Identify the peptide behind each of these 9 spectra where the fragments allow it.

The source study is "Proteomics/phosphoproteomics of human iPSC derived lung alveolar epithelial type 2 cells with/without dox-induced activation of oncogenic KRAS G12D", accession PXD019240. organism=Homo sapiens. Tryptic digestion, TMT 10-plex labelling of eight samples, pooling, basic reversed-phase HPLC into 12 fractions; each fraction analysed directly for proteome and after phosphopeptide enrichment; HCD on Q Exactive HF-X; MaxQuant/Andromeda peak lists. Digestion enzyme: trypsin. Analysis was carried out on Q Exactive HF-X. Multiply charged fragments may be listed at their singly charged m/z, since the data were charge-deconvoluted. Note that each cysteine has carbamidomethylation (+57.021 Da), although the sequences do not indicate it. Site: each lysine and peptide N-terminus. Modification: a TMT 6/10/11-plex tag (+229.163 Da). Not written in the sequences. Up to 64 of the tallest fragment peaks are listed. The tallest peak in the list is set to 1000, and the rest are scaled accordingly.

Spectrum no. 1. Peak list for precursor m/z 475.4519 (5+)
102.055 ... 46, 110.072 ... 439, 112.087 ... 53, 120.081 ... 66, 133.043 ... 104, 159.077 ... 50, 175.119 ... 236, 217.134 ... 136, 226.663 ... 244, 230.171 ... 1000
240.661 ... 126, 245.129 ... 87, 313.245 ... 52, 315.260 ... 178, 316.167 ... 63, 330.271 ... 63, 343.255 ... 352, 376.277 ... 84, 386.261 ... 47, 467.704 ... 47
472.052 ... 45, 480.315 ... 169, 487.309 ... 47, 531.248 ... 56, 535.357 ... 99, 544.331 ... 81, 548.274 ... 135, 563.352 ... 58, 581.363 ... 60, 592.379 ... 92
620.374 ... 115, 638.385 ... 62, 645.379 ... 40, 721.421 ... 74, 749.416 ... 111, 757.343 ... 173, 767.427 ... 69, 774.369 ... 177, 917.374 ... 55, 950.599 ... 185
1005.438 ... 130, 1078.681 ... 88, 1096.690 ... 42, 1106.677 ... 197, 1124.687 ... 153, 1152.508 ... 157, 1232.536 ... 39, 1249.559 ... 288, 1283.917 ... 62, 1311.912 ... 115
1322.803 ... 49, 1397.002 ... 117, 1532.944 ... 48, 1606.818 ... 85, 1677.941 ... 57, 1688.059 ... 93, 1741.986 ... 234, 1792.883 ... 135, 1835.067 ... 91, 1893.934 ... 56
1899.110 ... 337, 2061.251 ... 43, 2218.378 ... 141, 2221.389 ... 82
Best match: IHTGEKPFACPECGRR [99%]
PTMs: only the fixed ones; Elemental formula: C96[13C]8H167N29[15N]2O28S2; Theoretical neutral mass: 2372.2247 Da; Bonds covered: 12 of 15; Residues whose order the peaks leave open: P11-E12, C13-R15
Explained peaks: 102.06 = E immonium, 110.07 = H immonium, 112.09 = R-NH3 immonium, 120.08 = F immonium, 133.04 = C(cam) immonium, 159.08 = internal TG, 175.12 = y1, 217.13 = internal PF-CO, 230.17 = tag ion, 240.66 = b2++, 245.13 = internal PF, 315.26 = a1, 316.17 = internal PFA, 343.26 = b1, 467.70 = y7++, 472.05 = parent-NH3^5, 480.32 = b2, 487.31 = internal EK, 531.25 = y4-NH3, 544.33 = internal GEK, 548.27 = y4, 563.35 = b3-H2O, 581.36 = b3, 620.37 = b4-H2O, 638.39 = b4, 645.38 = internal TGEK, 749.42 = b5-H2O, 757.34 = y6-NH3, 767.43 = b5, 774.37 = y6, 917.37 = y7-NH3, 1005.44 = y8, 1096.69 = a6, 1106.68 = b6-H2O, 1124.69 = b6, 1152.51 = y9, 1232.54 = y10-NH3, 1249.56 = y10, 1606.82 = y11, 1792.88 = y13, 1893.93 = y14

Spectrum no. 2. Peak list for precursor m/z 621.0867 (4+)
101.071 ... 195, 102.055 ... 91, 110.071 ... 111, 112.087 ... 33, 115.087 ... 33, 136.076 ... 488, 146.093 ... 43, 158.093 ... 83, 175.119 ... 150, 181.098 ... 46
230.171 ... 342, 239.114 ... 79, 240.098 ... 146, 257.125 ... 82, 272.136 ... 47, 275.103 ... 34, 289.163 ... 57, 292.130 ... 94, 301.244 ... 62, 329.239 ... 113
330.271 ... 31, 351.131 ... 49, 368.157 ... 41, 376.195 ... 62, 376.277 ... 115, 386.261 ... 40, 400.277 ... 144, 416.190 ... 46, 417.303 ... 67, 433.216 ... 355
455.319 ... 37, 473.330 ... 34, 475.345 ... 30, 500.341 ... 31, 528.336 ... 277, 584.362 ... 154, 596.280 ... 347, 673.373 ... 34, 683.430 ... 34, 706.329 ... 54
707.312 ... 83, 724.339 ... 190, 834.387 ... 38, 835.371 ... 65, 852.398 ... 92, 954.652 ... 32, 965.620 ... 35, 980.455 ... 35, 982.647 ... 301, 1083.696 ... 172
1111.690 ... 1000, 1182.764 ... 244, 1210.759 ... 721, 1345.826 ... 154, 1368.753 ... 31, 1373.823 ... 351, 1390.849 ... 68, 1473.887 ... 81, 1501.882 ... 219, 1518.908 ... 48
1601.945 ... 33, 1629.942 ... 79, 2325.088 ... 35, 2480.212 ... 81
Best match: VAQPKEVYQQQQYGSGGR [99%]
PTMs: only the fixed ones; Elemental formula: C103[13C]8H175N29[15N]2O33; Theoretical neutral mass: 2480.3178 Da; Bonds covered: 15 of 17; Residues whose order the peaks leave open: P4-K5
Explained peaks: 101.07 = Q immonium, 102.06 = E immonium, 112.09 = R-NH3 immonium, 136.08 = Y immonium, 158.09 = y1-NH3, 175.12 = y1, 230.17 = tag ion, 257.13 = internal QQ, 272.14 = y3-NH3, 289.16 = y3, 292.13 = internal YQ, 301.24 = a1, 329.24 = b1, 376.20 = y4, 400.28 = b2, 416.19 = y5-NH3, 433.22 = y5, 455.32 = internal PK, 500.34 = a3, 528.34 = b3, 584.36 = internal PKE, 596.28 = y6, 683.43 = internal PKEV, 706.33 = y7-H2O, 707.31 = y7-NH3, 724.34 = y7, 834.39 = y8-H2O, 835.37 = y8-NH3, 852.40 = y8, 954.65 = a5, 965.62 = b5-NH3, 980.46 = y9, 982.65 = b5, 1083.70 = a6, 1111.69 = b6, 1182.76 = a7, 1210.76 = b7, 1345.83 = a8, 1373.82 = b8, 1473.89 = a9, 1501.88 = b9, 1601.95 = a10, 1629.94 = b10

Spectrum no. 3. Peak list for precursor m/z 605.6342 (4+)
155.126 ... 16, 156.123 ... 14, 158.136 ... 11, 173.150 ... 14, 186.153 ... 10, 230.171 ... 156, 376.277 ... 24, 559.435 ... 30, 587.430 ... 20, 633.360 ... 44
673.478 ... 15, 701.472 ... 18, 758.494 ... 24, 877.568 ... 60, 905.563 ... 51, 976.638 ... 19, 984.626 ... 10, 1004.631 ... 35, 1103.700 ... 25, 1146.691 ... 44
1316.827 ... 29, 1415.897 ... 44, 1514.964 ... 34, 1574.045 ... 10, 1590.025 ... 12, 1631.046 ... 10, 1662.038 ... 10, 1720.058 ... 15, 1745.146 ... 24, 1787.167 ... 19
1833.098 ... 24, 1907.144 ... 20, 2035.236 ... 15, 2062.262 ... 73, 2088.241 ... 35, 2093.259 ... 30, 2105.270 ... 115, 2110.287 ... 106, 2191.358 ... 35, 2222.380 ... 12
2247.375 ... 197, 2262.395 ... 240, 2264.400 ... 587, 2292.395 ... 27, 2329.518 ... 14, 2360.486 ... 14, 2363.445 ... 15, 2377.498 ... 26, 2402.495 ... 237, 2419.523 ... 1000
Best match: KNGFVVLKGRPCK [90%]
PTMs: only the fixed ones; Elemental formula: C99[13C]16H195N25[15N]4O24S; Theoretical neutral mass: 2418.5069 Da; Bonds covered: 9 of 12; Residues whose order the peaks leave open: L7-K8, G9-R10, P11-C12
Explained peaks: 230.17 = tag ion, 376.28 = y1, 559.44 = a1, 587.43 = b1, 633.36 = y3, 673.48 = a2, 701.47 = b2, 758.49 = b3, 877.57 = a4, 905.56 = b4, 976.64 = a5, 1004.63 = b5, 1103.70 = b6, 1316.83 = y7, 1415.90 = y8, 1514.96 = y9, 1574.05 = b8, 1662.04 = y10, 1787.17 = b10, 1833.10 = y12, 2419.52 = parent

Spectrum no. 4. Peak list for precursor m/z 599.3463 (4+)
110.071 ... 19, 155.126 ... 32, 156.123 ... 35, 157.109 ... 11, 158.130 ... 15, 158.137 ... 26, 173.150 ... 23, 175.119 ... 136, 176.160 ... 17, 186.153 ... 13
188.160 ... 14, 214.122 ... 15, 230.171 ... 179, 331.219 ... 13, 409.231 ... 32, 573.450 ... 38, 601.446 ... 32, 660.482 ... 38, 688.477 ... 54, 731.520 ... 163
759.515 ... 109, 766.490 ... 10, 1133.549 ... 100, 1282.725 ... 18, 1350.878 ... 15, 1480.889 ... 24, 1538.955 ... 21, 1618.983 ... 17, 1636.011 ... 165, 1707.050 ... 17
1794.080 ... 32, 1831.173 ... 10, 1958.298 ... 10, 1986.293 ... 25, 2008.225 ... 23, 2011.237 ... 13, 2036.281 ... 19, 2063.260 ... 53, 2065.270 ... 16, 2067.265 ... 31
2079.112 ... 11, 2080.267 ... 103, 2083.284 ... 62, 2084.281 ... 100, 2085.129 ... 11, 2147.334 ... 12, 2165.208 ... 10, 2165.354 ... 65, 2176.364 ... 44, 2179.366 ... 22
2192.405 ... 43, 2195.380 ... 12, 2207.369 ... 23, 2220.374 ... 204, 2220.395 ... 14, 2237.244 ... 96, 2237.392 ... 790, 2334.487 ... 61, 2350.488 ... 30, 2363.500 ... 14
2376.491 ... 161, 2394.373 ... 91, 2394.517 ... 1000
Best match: THTGEKPYECKK [60%]
Explained peaks: 110.07 = H immonium, 230.17 = tag ion, 331.22 = b1, 1282.73 = y6, 2394.37 = parent

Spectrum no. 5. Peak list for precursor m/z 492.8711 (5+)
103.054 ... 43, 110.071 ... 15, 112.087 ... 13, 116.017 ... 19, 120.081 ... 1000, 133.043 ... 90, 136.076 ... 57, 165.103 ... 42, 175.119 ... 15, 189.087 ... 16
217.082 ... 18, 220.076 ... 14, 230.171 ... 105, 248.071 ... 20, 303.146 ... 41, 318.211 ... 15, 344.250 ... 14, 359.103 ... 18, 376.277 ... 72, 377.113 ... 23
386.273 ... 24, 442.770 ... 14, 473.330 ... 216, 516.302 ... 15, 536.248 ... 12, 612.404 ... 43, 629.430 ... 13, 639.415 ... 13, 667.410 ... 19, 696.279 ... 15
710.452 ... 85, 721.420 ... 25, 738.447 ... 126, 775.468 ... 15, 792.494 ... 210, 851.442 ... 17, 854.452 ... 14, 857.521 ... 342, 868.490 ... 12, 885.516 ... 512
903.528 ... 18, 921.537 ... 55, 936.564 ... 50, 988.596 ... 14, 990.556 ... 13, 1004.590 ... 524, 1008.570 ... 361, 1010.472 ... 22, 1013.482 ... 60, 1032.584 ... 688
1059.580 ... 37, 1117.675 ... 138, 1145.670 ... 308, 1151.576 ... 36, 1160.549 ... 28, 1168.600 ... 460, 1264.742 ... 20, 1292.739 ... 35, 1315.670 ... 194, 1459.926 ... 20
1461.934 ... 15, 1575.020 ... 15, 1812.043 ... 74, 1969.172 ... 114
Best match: RPPSAFFLFCSEYRPK [99%]
PTMs: only the fixed ones; Elemental formula: C110[13C]8H176N26[15N]2O27S; Theoretical neutral mass: 2459.3190 Da; Bonds covered: 13 of 15; Residues whose order the peaks leave open: P2-S4
Explained peaks: 112.09 = R-NH3 immonium, 120.08 = F immonium, 133.04 = C(cam) immonium, 136.08 = Y immonium, 189.09 = internal SE-CO, 217.08 = internal SE, 220.08 = internal CS-CO, 230.17 = tag ion, 248.07 = internal CS, 359.10 = internal CSE-H2O, 376.28 = y1, 377.11 = internal CSE, 386.27 = b1, 473.33 = y2, 536.25 = internal SEYR, 612.40 = y3-NH3, 629.43 = y3, 639.42 = a4, 667.41 = b4, 710.45 = a5, 721.42 = b5-NH3, 738.45 = b5, 775.47 = y4-NH3, 792.49 = y4, 857.52 = a6, 868.49 = b6-NH3, 885.52 = b6, 903.53 = y5-H2O, 921.54 = y5, 990.56 = y6-H2O, 1004.59 = a7, 1008.57 = y6, 1032.58 = b7, 1117.68 = a8, 1145.67 = b8, 1151.58 = y7-NH3, 1168.60 = y7, 1264.74 = a9, 1292.74 = b9, 1315.67 = y8

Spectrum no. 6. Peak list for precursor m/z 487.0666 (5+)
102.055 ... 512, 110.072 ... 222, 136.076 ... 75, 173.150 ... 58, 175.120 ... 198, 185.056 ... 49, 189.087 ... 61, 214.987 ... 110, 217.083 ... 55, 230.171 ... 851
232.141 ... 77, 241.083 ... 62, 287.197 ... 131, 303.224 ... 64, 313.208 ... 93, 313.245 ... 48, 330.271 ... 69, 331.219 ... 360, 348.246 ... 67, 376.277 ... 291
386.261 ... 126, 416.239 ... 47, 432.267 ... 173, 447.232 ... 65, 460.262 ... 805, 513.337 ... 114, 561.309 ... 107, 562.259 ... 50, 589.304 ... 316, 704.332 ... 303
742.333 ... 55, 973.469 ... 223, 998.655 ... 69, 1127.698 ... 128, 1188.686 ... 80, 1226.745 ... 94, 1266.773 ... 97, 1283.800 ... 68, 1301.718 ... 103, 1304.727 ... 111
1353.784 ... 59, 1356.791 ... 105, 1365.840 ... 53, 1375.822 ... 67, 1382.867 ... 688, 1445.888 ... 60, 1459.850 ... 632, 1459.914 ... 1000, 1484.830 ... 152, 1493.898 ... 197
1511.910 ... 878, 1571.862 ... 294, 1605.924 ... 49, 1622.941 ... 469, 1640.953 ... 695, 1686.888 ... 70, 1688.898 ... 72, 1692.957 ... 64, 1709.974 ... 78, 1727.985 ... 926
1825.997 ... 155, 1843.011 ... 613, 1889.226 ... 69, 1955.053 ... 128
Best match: TEEDSEEVREQKHK [99%]
PTMs: only the fixed ones; Elemental formula: C94[13C]12H174N25[15N]3O36; Theoretical neutral mass: 2430.2959 Da; Bonds covered: 12 of 13; Residues whose order the peaks leave open: Q11-K12
Explained peaks: 102.06 = E immonium, 110.07 = H immonium, 189.09 = internal SE-CO, 217.08 = internal SE, 230.17 = tag ion, 303.22 = a1, 331.22 = b1, 376.28 = y1, 432.27 = a2, 460.26 = b2, 513.34 = y2, 561.31 = a3, 589.30 = b3, 704.33 = b4, 998.66 = y4, 1127.70 = y5, 1266.77 = y6-NH3, 1283.80 = y6, 1365.84 = y7-NH3, 1382.87 = y7, 1493.90 = y8-H2O, 1511.91 = y8, 1622.94 = y9-H2O, 1640.95 = y9, 1709.97 = y10-H2O, 1727.99 = y10, 1826.00 = y11-NH3, 1843.01 = y11

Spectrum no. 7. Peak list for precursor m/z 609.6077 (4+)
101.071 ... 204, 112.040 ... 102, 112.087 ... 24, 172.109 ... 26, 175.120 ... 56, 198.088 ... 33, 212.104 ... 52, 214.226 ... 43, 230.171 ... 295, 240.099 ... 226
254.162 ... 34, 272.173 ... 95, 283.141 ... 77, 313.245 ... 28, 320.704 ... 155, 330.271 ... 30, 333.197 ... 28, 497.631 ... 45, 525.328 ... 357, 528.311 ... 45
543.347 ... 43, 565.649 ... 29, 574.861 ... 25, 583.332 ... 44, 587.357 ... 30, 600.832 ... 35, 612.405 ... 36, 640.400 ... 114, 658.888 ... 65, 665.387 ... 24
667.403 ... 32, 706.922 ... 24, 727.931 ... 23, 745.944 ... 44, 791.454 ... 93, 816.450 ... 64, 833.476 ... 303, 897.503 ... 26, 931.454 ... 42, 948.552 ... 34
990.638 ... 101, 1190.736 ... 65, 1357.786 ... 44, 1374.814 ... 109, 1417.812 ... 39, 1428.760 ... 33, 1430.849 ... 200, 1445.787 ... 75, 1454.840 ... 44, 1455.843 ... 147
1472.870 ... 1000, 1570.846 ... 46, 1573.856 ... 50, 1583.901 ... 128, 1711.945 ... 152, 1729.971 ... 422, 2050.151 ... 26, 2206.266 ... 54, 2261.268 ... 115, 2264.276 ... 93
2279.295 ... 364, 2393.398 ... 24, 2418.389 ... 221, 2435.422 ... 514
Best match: RPRPPNAPSQDGKEAK [60%]
Explained peaks: 101.07 = Q immonium, 112.09 = R-NH3 immonium, 230.17 = tag ion, 990.64 = y5, 1417.81 = y9, 1428.76 = b11-NH3, 1445.79 = b11, 2050.15 = y15, 2435.42 = parent

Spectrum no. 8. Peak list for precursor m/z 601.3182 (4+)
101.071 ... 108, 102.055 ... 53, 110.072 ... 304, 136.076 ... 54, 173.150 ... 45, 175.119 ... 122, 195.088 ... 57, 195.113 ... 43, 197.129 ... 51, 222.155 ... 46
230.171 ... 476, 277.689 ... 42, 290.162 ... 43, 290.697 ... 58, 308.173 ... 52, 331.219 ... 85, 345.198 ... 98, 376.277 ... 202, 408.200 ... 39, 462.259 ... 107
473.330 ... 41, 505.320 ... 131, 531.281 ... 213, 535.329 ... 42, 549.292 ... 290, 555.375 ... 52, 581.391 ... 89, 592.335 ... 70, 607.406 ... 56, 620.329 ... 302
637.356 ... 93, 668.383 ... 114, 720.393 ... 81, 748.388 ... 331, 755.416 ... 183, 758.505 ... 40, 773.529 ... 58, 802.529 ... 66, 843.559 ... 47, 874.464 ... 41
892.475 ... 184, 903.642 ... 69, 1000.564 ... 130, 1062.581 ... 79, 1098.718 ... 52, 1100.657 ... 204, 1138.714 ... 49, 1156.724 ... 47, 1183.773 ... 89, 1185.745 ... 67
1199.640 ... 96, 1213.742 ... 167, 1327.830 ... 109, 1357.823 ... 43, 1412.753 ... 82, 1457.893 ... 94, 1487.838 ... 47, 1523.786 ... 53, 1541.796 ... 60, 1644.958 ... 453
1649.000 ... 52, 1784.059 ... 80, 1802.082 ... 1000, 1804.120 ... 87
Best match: TMSAQIEGGVHGLHSYEK [99%]
PTMs: only the fixed ones; Elemental formula: C99[13C]8H170N26[15N]2O32S; Theoretical neutral mass: 2401.2466 Da; Bonds covered: 14 of 17; Residues whose order the peaks leave open: G8-V10, G12-L13
Explained peaks: 101.07 = Q immonium, 102.06 = E immonium, 110.07 = H immonium, 136.08 = Y immonium, 230.17 = tag ion, 308.17 = internal HGL, 331.22 = b1, 376.28 = y1, 462.26 = b2, 505.32 = y2, 531.28 = b3-H2O, 549.29 = b3, 592.34 = a4, 620.33 = b4, 668.38 = y3, 720.39 = a5, 748.39 = b5, 755.42 = y4, 874.46 = y5-H2O, 892.48 = y5, 1062.58 = y7, 1199.64 = y8, 1412.75 = y11, 1523.79 = y12-H2O, 1541.80 = y12

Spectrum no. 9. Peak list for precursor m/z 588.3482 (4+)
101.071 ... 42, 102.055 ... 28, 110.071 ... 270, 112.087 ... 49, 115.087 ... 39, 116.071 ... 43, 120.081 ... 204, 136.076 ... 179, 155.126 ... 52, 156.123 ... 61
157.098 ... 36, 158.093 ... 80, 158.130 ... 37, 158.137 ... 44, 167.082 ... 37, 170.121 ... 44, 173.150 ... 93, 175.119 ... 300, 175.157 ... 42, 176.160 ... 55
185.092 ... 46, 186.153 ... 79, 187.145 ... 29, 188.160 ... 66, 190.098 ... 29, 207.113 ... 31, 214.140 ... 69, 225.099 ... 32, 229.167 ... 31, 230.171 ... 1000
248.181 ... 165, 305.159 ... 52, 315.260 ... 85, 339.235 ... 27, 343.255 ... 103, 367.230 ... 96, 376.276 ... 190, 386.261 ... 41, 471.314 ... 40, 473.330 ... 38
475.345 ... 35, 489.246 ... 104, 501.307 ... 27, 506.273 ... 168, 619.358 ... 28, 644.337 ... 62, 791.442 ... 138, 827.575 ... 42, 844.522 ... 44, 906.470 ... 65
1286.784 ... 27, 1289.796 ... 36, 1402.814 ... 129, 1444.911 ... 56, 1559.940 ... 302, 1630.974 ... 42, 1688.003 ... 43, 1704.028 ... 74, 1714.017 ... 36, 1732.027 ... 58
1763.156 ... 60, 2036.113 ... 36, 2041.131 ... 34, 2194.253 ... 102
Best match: IQKSKGDDATLPSFR [99%]
PTMs: only the fixed ones; Elemental formula: C96[13C]12H179N24[15N]3O30; Theoretical neutral mass: 2349.3625 Da; Bonds covered: 8 of 14; Residues whose order the peaks leave open: K3-D7, P12-F14
Explained peaks: 101.07 = Q immonium, 112.09 = R-NH3 immonium, 120.08 = F immonium, 158.09 = y1-NH3, 175.12 = y1, 230.17 = tag ion, 305.16 = y2-NH3, 315.26 = a1, 343.26 = b1, 471.31 = b2, 489.25 = y4-NH3, 506.27 = y4, 619.36 = y5, 791.44 = y7, 906.47 = y8, 1444.91 = b7, 1559.94 = b8, 1630.97 = b9, 1704.03 = a10, 1714.02 = b10-H2O, 1732.03 = b10